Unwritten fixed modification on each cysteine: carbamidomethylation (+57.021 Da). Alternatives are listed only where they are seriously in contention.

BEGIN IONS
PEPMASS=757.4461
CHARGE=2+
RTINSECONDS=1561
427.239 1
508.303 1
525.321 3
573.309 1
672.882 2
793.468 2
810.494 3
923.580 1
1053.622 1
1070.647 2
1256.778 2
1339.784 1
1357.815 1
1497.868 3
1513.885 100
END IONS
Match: VASSVFITLAPPRR
Confidence in the match: probable
Modified residues: none; Molecular formula: C69H116N20O18; Calculated monoisotopic mass: 1512.8776 Da; Error: +0.0 ppm; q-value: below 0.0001; Protein's organism: Homo sapiens; Measured neutral mass: 1512.878 Da
Assigned peaks:
ion	m/z
y4-NH3+	508.303
y4+	525.321
b6-H2O+	573.309
y7-NH3+	793.468
y7+	810.494
y8+	923.580
y9-NH3+	1053.622
y9+	1070.647
b13+	1339.784
precursor+	1513.885

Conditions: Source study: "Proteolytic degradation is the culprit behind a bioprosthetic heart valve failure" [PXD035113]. Organism(s): Homo sapiens. Digest: trypsin. The instrument used was maXis.